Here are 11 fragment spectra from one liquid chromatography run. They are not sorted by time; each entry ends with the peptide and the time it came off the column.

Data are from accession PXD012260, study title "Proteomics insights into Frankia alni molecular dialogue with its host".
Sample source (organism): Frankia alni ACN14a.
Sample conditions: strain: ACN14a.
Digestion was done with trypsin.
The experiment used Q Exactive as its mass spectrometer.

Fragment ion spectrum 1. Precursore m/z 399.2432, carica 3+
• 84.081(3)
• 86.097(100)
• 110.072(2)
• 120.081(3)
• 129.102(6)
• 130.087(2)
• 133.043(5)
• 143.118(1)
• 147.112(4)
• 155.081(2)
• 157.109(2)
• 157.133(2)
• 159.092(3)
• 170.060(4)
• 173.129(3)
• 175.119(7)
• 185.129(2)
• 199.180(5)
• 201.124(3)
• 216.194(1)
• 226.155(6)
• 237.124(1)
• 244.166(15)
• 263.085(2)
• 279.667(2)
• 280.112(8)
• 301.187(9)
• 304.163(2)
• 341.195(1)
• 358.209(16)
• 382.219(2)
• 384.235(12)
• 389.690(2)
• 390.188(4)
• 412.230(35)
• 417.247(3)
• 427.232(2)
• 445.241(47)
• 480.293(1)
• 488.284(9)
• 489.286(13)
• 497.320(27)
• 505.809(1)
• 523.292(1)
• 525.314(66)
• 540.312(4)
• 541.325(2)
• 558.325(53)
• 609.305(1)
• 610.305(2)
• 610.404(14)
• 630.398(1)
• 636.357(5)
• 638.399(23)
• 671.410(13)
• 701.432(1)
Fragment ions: 147.112 y1 +K, 244.166 y2 +P, 301.187 y3 +G, 358.209 y4 +G, 445.241 y5 +S, 558.325 y6 +L, 279.667 y6 2+, 671.410 y7 +I, 341.195 b3 +RPS, 412.230 b4 +A, 525.314 b5 +L, 638.399 b6 +I, 129.102 y1-H2O, 130.087 y1-NH3, 226.155 y2-H2O, 427.232 y5-H2O, 540.312 y6-H2O, 384.235 y8-NH3 2+, 497.320 a5, 610.404 a6, 155.081 internal-GP, 157.133 internal-AL-CO, 173.129 internal-LS-CO, 185.129 internal-AL, 201.124 internal-LS, 84.081 imm. K-NH3, 86.097 imm. L/I
Leading candidate: RPSALILSGGPK
Confidence in the match: 0.99
tR = 27.9 min

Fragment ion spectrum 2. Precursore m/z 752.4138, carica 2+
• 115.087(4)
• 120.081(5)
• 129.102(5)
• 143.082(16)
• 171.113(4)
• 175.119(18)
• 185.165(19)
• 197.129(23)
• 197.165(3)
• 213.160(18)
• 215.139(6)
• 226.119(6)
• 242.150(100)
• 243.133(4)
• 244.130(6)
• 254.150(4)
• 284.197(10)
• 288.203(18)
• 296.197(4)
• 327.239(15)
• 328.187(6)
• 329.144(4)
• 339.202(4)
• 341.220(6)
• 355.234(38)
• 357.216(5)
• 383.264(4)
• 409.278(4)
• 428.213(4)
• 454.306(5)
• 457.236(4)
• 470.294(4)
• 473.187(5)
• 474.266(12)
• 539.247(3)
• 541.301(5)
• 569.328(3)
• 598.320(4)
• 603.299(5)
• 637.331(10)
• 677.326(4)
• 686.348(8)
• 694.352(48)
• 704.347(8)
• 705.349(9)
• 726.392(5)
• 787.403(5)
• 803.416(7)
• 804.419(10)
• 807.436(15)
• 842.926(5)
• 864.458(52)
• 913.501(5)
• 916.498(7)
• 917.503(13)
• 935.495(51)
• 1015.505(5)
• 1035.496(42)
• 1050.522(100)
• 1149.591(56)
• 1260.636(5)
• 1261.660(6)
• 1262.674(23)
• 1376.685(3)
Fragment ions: 175.119 y1 +R, 288.203 y2 +L, 474.266 y4 +GE, 637.331 y5 +Y, 694.352 y6 +G, 807.436 y7 +I, 864.458 y8 +G, 935.495 y9 +A, 1050.522 y10 +D, 1149.591 y11 +V, 1262.674 y12 +L, 143.082 b2 +AA, 242.150 b3 +V, 355.234 b4 +L, 454.306 b5 +V, 569.328 b6 +D, 457.236 y4-NH3, 677.326 y6-NH3, 115.087 a2, 327.239 a4, 171.113 internal-AV, 185.165 internal-VL-CO, 213.160 internal-VL, 215.139 internal-EL-CO, 243.133 internal-EL, 284.197 internal-AVL, 328.187 internal-LVD, 383.264 internal-AVLV
Leading candidate: AAVLVDAGIGYGELR
Confidence in the match: 0.99
tR = 52.3 min

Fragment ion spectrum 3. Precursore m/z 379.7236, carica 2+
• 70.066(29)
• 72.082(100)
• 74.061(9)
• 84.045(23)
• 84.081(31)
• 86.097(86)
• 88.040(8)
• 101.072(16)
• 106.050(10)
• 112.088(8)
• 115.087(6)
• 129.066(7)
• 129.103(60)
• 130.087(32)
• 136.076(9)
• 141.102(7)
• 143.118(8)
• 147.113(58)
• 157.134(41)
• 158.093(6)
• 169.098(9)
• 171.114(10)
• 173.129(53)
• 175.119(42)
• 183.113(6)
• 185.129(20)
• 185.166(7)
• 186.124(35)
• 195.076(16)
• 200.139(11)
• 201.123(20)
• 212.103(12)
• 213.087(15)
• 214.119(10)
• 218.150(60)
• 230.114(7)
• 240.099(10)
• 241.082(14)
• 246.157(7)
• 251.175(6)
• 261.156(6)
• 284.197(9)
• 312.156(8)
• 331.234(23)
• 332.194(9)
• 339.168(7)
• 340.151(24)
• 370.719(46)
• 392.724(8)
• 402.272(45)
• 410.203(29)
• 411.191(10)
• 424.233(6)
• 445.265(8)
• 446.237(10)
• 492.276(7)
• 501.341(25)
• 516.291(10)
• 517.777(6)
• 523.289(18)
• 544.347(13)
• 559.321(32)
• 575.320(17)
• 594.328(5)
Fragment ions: 147.113 y1 +K, 218.150 y2 +A, 331.234 y3 +L, 402.272 y4 +A, 501.341 y5 +V, 251.175 y5 2+, 129.103 y1-H2O, 130.087 y1-NH3, 200.139 y2-H2O, 201.123 y2-NH3, 240.099 b2-H2O, 241.082 b2-NH3, 339.168 b3-H2O, 340.151 b3-NH3, 410.203 b4-H2O, 411.191 b4-NH3, 523.289 b5-H2O, 594.328 b6-H2O, 101.072 a1, 230.114 a2, 370.719 p-H2O 2+, 143.118 internal-VA-CO, 157.134 internal-AL-CO, 171.114 internal-VA, 185.129 internal-AL, 284.197 internal-VAL, 72.082 imm. V, 84.045 imm. E-H2O, 84.081 imm. K-NH3, 86.097 imm. L/I
Leading candidate: QEVALAK
Confidence in the match: 0.99
tR = 17.2 min

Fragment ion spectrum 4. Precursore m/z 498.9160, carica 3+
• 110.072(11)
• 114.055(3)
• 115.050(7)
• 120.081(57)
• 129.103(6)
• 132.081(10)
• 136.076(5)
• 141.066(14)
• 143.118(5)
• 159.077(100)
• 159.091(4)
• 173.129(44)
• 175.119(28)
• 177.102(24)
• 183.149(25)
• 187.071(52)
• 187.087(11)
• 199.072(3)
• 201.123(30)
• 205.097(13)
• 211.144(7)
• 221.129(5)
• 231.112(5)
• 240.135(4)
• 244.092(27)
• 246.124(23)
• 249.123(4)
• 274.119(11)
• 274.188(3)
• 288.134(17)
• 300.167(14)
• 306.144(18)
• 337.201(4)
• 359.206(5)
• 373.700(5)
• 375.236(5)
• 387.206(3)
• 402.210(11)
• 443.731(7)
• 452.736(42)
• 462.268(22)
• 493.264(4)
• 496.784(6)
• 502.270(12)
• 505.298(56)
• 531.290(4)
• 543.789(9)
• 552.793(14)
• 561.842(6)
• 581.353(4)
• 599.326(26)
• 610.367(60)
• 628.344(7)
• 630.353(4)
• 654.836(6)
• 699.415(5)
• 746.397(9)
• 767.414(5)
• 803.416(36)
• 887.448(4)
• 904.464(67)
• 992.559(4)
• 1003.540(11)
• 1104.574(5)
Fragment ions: 175.119 y1 +R, 274.188 y2 +V, 375.236 y3 +T, 462.268 y4 +S, 599.326 y5 +H, 300.167 y5 2+, 746.397 y6 +F, 373.700 y6 2+, 803.416 y7 +G, 402.210 y7 2+, 904.464 y8 +T, 452.736 y8 2+, 1003.540 y9 +V, 502.270 y9 2+, 1104.574 y10 +T, 552.793 y10 2+, 654.836 y12 2+ +GF, 187.071 b2 +DA, 244.092 b3 +G, 443.731 y8-H2O 2+, 493.264 y9-H2O 2+, 543.789 y10-H2O 2+, 159.077 a2, 173.129 internal-TV-CO, 177.102 internal-GF-CO, 201.123 internal-TV, 205.097 internal-GF, 221.129 internal-FT-CO, 231.112 internal-FT-H2O, 249.123 internal-FT, 288.134 internal-GFT-H2O, 306.144 internal-GFT, 110.072 imm. H, 120.081 imm. F
Leading candidate: DAGFTVTGFHSTVR
Confidence in the match: 0.99
tR = 39.6 min

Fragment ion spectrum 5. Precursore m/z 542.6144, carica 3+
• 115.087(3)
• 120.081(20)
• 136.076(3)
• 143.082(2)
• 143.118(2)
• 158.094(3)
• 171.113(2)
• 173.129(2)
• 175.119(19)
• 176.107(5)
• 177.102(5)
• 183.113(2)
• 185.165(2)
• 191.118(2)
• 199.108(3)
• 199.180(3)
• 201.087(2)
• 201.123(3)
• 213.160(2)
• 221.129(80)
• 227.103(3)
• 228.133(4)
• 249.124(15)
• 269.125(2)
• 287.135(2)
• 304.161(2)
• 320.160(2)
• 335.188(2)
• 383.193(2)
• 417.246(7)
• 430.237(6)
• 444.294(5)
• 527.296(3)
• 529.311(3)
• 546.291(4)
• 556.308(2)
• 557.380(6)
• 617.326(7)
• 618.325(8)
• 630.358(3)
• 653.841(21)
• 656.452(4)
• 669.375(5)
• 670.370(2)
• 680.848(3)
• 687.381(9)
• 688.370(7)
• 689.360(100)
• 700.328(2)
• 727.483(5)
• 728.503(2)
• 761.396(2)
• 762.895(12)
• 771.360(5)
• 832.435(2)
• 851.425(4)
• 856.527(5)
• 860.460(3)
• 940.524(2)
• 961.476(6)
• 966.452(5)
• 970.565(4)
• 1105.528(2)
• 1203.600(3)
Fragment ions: 175.119 y1 +R, 304.161 y2 +E, 417.246 y3 +I, 546.291 y4 +E, 617.326 y5 +A, 851.425 y7 +YA, 966.452 y8 +D, 618.325 y10 2+ +LR, 653.841 y11 2+ +A, 689.360 y12 2+ +A, 762.895 y13 2+ +F, 249.124 b2 +TF, 320.160 b3 +A, 158.094 y1-NH3, 287.135 y2-NH3, 1105.528 y9-NH3, 680.848 y12-NH3 2+, 221.129 a2, 115.087 internal-AA-CO, 143.082 internal-AA, 201.087 internal-AE, 120.081 imm. F, 136.076 imm. Y
Leading candidate: TFAALRDYAAEIER
Confidence in the match: 0.99
tR = 48.1 min

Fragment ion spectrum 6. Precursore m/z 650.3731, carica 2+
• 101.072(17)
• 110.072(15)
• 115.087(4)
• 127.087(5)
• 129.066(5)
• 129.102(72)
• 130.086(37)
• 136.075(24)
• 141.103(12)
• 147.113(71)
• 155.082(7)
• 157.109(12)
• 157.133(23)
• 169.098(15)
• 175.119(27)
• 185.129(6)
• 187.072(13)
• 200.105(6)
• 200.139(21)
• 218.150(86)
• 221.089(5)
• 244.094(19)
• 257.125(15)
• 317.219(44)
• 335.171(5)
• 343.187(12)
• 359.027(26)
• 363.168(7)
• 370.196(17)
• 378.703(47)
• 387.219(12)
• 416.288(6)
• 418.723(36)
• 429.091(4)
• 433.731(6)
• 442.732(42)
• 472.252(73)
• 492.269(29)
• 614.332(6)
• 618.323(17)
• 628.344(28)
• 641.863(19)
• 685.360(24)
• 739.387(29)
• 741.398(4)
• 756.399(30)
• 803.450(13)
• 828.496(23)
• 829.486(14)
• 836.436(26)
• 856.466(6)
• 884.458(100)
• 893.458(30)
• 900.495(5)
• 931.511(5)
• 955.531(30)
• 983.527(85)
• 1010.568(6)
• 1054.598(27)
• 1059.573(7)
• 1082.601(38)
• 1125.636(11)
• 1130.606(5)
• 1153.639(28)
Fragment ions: 147.113 y1 +K, 218.150 y2 +A, 317.219 y3 +V, 416.288 y4 +V, 828.496 y9, 472.252 b4, 628.344 b6 +GV, 685.360 b7 +G, 343.187 b7 2+, 756.399 b8 +A, 378.703 b8 2+, 884.458 b9 +Q, 442.732 b9 2+, 983.527 b10 +V, 492.269 b10 2+, 1082.601 b11 +V, 1153.639 b12 +A, 129.102 y1-H2O, 130.086 y1-NH3, 200.139 y2-H2O, 1125.636 y12-H2O, 370.196 b8-NH3 2+, 433.731 b9-H2O 2+, 856.466 a9, 955.531 a10, 1054.598 a11, 641.863 p-NH3 2+, 129.066 internal-GA, 200.105 internal-AQ, 257.125 internal-GAQ, 101.072 imm. Q
Leading candidate: RVTDGVGAQVVAK
Confidence in the match: 0.99
Probably co-isolated: DAGYGPPGGQPQR (2+, m/z 650.31): 175.119 y1, 187.072 b2, 244.094 b3, 739.387 y7, 836.436 y8, 893.458 y9
tR = 20.8 min

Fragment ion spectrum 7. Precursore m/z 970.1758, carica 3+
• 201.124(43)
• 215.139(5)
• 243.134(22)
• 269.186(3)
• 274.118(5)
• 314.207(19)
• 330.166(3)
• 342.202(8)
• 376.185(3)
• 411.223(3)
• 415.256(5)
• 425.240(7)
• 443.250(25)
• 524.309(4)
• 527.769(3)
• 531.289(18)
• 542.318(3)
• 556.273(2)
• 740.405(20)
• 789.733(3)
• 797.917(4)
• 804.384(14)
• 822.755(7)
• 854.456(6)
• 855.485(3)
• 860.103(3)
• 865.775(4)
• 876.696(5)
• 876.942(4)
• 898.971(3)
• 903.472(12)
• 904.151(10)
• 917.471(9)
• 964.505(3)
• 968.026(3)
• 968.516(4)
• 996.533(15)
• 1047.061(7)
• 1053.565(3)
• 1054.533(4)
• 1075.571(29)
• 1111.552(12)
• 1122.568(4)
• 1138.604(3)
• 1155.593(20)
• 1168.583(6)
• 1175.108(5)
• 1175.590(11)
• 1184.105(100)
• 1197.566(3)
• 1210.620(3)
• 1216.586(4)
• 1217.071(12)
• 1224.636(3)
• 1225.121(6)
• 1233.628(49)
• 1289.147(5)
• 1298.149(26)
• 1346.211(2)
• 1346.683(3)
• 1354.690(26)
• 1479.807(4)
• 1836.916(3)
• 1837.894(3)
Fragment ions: 531.289 y4, 804.384 y7 +GTD, 917.471 y8 +L, 1054.533 y9 +H, 527.769 y9 2+, 1111.552 y10 +G, 556.273 y10 2+, 1210.620 y11 +V, 1479.807 y13 +RL, 740.405 y13 2+, 797.917 y14 2+ +D, 854.456 y15 2+ +L, 968.026 y17 2+ +QV, 1047.061 y19 2+ +TG, 1075.571 y20 2+ +G, 1155.593 y21 2+ +C[Carbamidomethyl], 1184.105 y22 2+ +G, 1233.628 y23 2+ +V, 1298.149 y24 2+ +E, 865.775 y24 3+, 1354.690 y25 2+ +L, 201.124 b2 +TV, 314.207 b3 +L, 443.250 b4 +E, 542.318 b5 +V, 996.533 b19 2+, 1175.590 y22-NH3 2+, 1224.636 y23-H2O 2+, 1225.121 y23-NH3 2+, 1289.147 y24-H2O 2+, 425.240 b4-H2O, 524.309 b5-H2O, 415.256 a4, 964.505 p-NH3 3+, 215.139 internal-LE-CO, 243.134 internal-LE, 342.202 internal-VLE
Leading candidate: TVLEVGC[Carbamidomethyl]GTGQVLDRLVGHLGTDQVER
Confidence in the match: 0.90
tR = 54.1 min

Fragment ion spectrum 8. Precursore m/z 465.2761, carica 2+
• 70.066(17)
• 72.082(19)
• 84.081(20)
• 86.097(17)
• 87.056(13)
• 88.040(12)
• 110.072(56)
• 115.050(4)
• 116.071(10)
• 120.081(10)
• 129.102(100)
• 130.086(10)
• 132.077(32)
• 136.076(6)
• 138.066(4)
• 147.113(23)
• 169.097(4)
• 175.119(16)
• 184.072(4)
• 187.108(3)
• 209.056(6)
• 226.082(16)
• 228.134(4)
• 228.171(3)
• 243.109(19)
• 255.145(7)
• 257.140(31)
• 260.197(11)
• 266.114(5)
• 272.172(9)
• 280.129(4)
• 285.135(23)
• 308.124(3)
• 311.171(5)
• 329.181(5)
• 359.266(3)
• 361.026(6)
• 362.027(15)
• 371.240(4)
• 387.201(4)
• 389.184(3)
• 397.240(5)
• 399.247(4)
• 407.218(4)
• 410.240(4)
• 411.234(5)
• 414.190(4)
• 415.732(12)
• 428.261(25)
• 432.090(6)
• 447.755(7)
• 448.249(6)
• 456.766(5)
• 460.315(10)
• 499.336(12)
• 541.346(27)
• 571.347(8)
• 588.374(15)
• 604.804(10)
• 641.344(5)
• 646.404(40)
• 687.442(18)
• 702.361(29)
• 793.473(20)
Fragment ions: 147.113 y1 +K, 260.197 y2 +I, 359.266 y3 +V, 460.315 y4 +T, 588.374 y5 +Q, 687.442 y6 +V, 243.109 b2 +NQ, 129.102 y1-H2O, 130.086 y1-NH3, 571.347 y5-NH3, 399.247 y7-H2O 2+, 226.082 b2-NH3, 87.056 a1, 456.766 p-NH3 2+, 311.171 internal-VQT-H2O, 329.181 internal-VQT, 72.082 imm. V, 84.081 imm. K-NH3, 86.097 imm. L/I
Leading candidate: NQVQTVIK
Confidence in the match: 0.99
tR = 21.3 min

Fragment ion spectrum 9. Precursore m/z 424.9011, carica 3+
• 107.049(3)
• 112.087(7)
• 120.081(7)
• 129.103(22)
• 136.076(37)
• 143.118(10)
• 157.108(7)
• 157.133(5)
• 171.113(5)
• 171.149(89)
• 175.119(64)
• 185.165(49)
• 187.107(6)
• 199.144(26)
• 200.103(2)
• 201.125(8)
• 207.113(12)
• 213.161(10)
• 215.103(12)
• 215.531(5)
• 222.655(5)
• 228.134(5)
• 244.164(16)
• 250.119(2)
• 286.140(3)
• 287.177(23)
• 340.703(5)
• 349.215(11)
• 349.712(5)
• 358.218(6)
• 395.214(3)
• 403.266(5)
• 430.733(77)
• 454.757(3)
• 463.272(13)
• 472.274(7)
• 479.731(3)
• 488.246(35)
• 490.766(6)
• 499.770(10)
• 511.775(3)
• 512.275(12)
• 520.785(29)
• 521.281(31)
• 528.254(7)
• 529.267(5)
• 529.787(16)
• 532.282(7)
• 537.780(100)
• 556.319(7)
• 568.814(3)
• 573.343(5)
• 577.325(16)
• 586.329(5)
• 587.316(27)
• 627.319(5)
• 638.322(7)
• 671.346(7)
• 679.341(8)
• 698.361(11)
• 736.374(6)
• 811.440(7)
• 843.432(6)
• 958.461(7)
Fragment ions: 175.119 y1 +R, 222.655 y3 2+ +LR, 573.343 y4 +E, 287.177 y4 2+, 395.214 y6 2+ +TD, 430.733 y7 2+ +A, 488.246 y8 2+ +D, 537.780 y9 2+ +V, 587.316 y10 2+ +V, 199.144 b2 +VV, 157.108 y1-H2O, 556.319 y4-NH3, 671.346 y5-NH3, 843.432 y7-NH3, 958.461 y8-NH3, 479.731 y8-NH3 2+, 529.267 y9-NH3 2+, 171.149 a2, 187.107 internal-VD-CO, 215.103 internal-VD, 286.140 internal-VDA, 112.087 imm. R-NH3
Leading candidate: VVVDATDELRR
Confidence in the match: 0.99
Probably co-isolated: YAGAVLAVTHDR (3+, m/z 424.89): 528.254 y4, 627.319 y5, 698.361 y6, 811.440 y7
tR = 28.1 min

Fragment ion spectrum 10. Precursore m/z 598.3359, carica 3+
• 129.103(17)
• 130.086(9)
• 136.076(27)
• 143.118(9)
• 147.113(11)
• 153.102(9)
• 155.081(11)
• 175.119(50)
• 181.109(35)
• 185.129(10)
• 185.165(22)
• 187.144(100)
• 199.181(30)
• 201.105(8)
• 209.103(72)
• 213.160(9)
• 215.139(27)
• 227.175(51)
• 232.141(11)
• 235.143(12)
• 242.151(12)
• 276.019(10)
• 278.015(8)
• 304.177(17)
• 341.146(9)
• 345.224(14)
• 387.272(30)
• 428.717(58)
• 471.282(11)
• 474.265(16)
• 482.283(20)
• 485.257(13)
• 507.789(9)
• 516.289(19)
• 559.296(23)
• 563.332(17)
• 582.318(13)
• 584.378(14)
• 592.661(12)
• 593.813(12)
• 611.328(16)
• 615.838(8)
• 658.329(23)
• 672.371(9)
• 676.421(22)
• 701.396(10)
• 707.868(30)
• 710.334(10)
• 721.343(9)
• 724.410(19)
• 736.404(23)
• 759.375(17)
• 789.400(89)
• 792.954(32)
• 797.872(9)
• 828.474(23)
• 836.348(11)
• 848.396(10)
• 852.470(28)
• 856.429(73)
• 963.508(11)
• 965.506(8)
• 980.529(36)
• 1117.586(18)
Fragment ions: 175.119 y1 +R, 232.141 y2 +G, 345.224 y3 +L, 482.283 y4 +H, 611.328 y5 +E, 724.410 y6 +L, 852.470 y7 +Q, 980.529 y8 +Q, 1117.586 y9 +H, 559.296 y9 2+, 615.838 y10 2+ +L, 736.404 y13 2+ +AGL, 792.954 y14 2+ +L, 828.474 y15 2+ +A, 209.103 b2 +HA, 563.332 b6, 676.421 b7 +L, 963.508 y8-NH3, 304.177 b3-H2O, 181.109 a2, 592.661 p-NH3 3+, 242.151 internal-LAG
Leading candidate: HALAGLLHQQLEHLGR
Confidence in the match: 0.99
tR = 39.3 min

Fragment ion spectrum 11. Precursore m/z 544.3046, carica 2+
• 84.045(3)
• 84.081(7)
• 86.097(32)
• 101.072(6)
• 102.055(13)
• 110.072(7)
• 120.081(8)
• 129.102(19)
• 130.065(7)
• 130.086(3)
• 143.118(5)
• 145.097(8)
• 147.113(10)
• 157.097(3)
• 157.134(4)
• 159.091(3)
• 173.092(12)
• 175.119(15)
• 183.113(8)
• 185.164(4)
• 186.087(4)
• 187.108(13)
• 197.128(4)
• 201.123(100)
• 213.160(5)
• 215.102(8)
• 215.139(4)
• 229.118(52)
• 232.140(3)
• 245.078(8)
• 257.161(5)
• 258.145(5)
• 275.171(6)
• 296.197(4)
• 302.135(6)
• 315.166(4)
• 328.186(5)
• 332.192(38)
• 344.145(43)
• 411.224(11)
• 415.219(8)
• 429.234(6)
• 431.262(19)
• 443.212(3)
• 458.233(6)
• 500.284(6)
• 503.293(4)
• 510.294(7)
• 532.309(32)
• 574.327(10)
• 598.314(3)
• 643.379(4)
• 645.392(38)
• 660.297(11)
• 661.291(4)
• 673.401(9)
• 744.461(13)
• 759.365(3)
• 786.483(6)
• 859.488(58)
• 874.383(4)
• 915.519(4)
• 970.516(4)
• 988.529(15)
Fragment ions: 147.113 y1 +K, 275.171 y2 +Q, 332.192 y3 +G, 431.262 y4 +V, 532.309 y5 +T, 645.392 y6 +L, 744.461 y7 +V, 859.488 y8 +D, 988.529 y9 +E, 229.118 b2 +VE, 344.145 b3 +D, 443.212 b4 +V, 129.102 y1-H2O, 130.086 y1-NH3, 257.161 y2-H2O, 258.145 y2-NH3, 315.166 y3-NH3, 970.516 y9-H2O, 201.123 a2, 415.219 a4, 157.097 internal-VG, 185.164 internal-VL-CO, 186.087 internal-GQ, 187.108 internal-DV-CO, 197.128 internal-LT-H2O, 213.160 internal-VL, 215.102 internal-DV, 215.139 internal-LT, 245.078 internal-ED, 328.186 internal-DVL, 429.234 internal-DVLT, 84.045 imm. E-H2O, 84.081 imm. K-NH3, 86.097 imm. L/I, 101.072 imm. Q, 102.055 imm. E
Leading candidate: VEDVLTVGQK
Confidence in the match: 0.99
Probably co-isolated: SKQSLVLDVDSPEGR (3+, m/z 543.95): 175.119 y1, 232.140 y2, 458.233 y4, 643.379 b6, 660.297 y6, 759.365 y7
tR = 33.4 min